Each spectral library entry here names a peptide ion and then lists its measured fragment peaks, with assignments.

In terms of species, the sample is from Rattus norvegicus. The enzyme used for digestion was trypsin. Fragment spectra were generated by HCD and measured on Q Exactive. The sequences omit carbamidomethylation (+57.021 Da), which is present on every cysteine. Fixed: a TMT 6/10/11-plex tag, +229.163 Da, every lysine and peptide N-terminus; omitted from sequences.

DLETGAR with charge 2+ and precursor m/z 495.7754
101.071,14%
102.055,13% imm E
110.072,58%
112.087,16% imm R-NH3
115.087,16%
116.071,8%
136.076,5%
157.108,4% y1-H2O
158.092,32% y1-NH3
167.093,4%
173.149,7%
175.119,100% y1
188.159,4%
201.123,4%
226.118,4%
230.113,7% int. TGA
230.170,58% cleaved tag
238.754,5%
243.134,4% int. LE
252.097,4%
265.957,4%
269.124,5%
273.212,6%
286.151,7% y3-NH3
303.178,6% y3
323.735,13%
345.197,40% b1
377.277,4%
387.197,5% y4-NH3
391.207,4%
400.711,7%
400.733,4%
400.862,4%
400.930,15%
400.976,25%
401.003,15%
401.258,7%
404.224,17% y4
417.778,15%
430.286,6% a2
456.294,4%
458.280,14% b2
465.814,16%
473.761,8%
486.768,8% prec-H2O++
487.316,8%
559.329,7% a3
587.323,49% b3
644.344,4%
646.352,39% y6
665.292,5%
670.359,13% b4-H2O
687.595,4%
688.370,21% b4
721.321,4%
761.378,16%
788.432,5% a6
816.428,7% b6
818.394,5%
832.415,4%
833.412,13%
834.416,15%
835.424,35%
835.535,5%
Chance of being right: 90%

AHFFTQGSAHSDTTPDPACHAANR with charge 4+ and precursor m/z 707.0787
110.071,46% imm H
120.081,19% imm F
133.043,6% imm C(cam)
141.102,10% int. PA-CO
169.097,9% int. PA
175.119,9% y1
178.225,10%
209.103,9% int. AH
213.087,13% int. PD
225.098,5% int. HS
230.170,23% cleaved tag
284.651,12% y5++
293.170,8% b3++
298.096,9% int. CH
301.207,13% b1
329.127,8% int. PAC
352.706,6%
360.199,14% y3
364.666,13% y6++
366.704,5% b4++
369.133,6% int. ACH
376.275,6%
393.232,12%
400.184,9% y7++
408.223,11% b5-H2O++
410.272,7% a2
431.235,43% y4
438.265,41% b2
448.711,50% y8++
464.270,24%
473.328,100%
509.767,7% b7++
544.280,9% b8-H2O++
544.364,5%
553.284,5% b8++
557.339,8% a3
568.294,40% y5
579.797,8% b9-H2O++
585.333,26% b3
643.335,9%
657.331,10% b10++
661.843,5%
700.848,5% b11++
711.298,6% y6-NH3
728.324,45% y6
732.401,15% b4
749.356,5% b12-H2O++
758.361,16% b12++
799.361,26% y7
799.879,14% b13-H2O++
808.884,5% b13++
828.393,5%
833.454,7% b5
841.396,9%
850.399,6% b14-H2O++
896.414,63% y8
961.513,8% b6
965.446,13% b16++
1018.526,5% b7
1087.553,8% b8-H2O
1105.559,11% b8
1108.495,14% y10
1158.590,7% b9-H2O
1176.599,19% b9
Chance of being right: 99%

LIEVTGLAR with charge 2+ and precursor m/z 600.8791
110.071,13%
112.087,10% imm R-NH3
114.067,8%
116.071,8%
116.289,3%
120.081,7%
143.118,3% int. GL-CO
158.092,17% y1-NH3
171.113,3% int. GL
173.150,13%
175.119,72% y1
183.113,3%
186.124,3%
186.153,12%
229.129,16% y2-NH3
230.170,100% cleaved tag
230.181,4%
238.754,3%
243.135,3% int. IE
246.156,4% y2
248.181,4%
272.161,4% int. TGL
315.260,26% a1
342.215,5% y3-NH3
343.254,50% b1
345.198,7%
376.277,10%
384.248,12%
399.238,3% y4-NH3
399.954,4%
399.985,10%
400.022,6%
400.045,8%
400.068,4%
412.758,4%
416.260,5% y4
428.345,4% a2
456.338,27% b2
500.283,4% y5-NH3
505.299,4%
517.310,8% y5
578.867,7%
585.381,52% b3
591.875,9% prec-H2O++
616.377,27% y6
652.365,3%
684.448,21% b4
745.420,20% y7
785.497,9% b5
798.492,3%
824.506,9% b6-H2O
842.519,52% b6
858.503,41% y8
955.603,19% b7
970.523,3%
971.591,20%
971.676,3%
1026.628,3%
1028.608,12%
1043.639,14%
1044.635,19%
1045.637,56%
1046.632,82%
1204.001,3%
Chance of being right: 99%

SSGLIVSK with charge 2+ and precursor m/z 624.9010
102.055,3%
110.072,49%
112.087,3%
120.081,3%
121.516,2%
121.627,3%
136.076,2%
155.126,3%
173.150,15%
175.119,19%
186.153,11%
230.170,100% cleaved tag
248.181,3%
289.208,10% a1
309.190,3%
317.202,19% b1
331.217,3%
343.255,6%
347.168,15%
359.212,12%
371.723,6%
376.240,6% a2
376.276,24% y1
400.137,3%
400.155,3%
400.181,6%
400.436,3%
404.234,9% b2
441.575,3%
461.255,21% b3
463.308,40% y2
478.286,2%
492.788,8%
506.283,10%
528.306,9%
546.345,20% a4
562.376,38% y3
574.340,53% b4
578.832,3%
579.382,3%
592.828,13%
604.340,2%
606.886,3%
615.895,13% prec-H2O++
659.429,9% a5
661.357,4%
675.461,19% y4
687.423,50% b5
716.414,3%
743.369,2%
786.492,28% b6
788.542,2% y5
845.562,9% y6
873.525,7% b7
891.536,6%
902.481,6%
932.599,12% y7
1019.630,14%
1075.659,3%
1076.655,7%
1092.659,6%
1093.541,3%
1093.676,56%
1094.674,72%
Chance of being right: 99%

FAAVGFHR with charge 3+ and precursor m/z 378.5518
110.071,27% imm H
112.087,2% imm R-NH3
115.086,1%
116.071,2%
120.081,20% imm F
138.066,2%
143.118,1%
155.092,4%
156.076,3%
156.592,5% y2++
157.108,1% y1-H2O
158.092,6% y1-NH3
166.061,1%
173.149,3%
175.119,32% y1
177.102,5%
178.230,4%
180.088,2%
186.153,1%
230.127,2% y3++
230.170,24% cleaved tag
234.134,2%
235.118,1%
252.145,8%
257.139,2% int. FH-CO
258.637,2% y4++
268.108,1%
277.140,4%
278.124,4%
279.124,2%
285.134,5% int. FH
294.167,2% y2-H2O
295.151,13% y2-NH3
307.118,1%
312.177,18% y2
324.145,10%
342.155,7% int. GFH
349.243,17% a1
359.181,1%
376.235,2%
376.254,2%
404.286,1%
413.228,2%
419.276,1%
420.280,23% a2
442.218,2% y3-NH3
447.273,3%
448.275,100% b2
456.234,2%
459.245,7% y3
464.202,2%
481.230,5%
491.317,18% a3
499.240,6% y4-NH3
516.267,44% y4
518.306,2%
519.312,54% b3
598.310,1% y5-NH3
615.335,7% y5
618.380,3% b4
675.400,3% b5
686.372,1% y6
Chance of being right: 99%

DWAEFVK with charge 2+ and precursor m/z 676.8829
108.680,3%
110.071,3%
110.142,2%
114.493,2%
117.068,3%
120.081,5% imm F
120.683,2%
154.311,3%
159.091,4% imm W
163.960,3%
170.040,3%
173.149,6%
175.156,3%
178.230,98%
181.784,3%
186.000,3%
186.152,12%
230.170,100% cleaved tag
239.111,4%
241.119,3%
242.133,4%
273.211,18%
278.101,4%
313.243,6%
345.197,90% b1
376.275,74% y1
387.164,4% int. WAE
397.765,3%
404.279,4%
475.343,29% y2
503.281,25% a2
507.879,4%
531.274,31% b2
574.317,13% a3
575.245,4%
602.311,40% b3
622.412,33% y3
667.875,4% prec-H2O++
668.374,13% prec-NH3++
703.358,12% a4
731.354,63% b4
751.454,23% y4
784.695,4%
822.485,28% y5
823.390,5%
850.422,14% a5
878.423,46% b5
977.490,20% b6
1008.566,20% y6
1009.571,24% y6 isotope
1124.600,7%
1180.632,6%
1195.629,6%
1196.636,29%
1197.643,62%
1198.643,85%
Chance of being right: 99%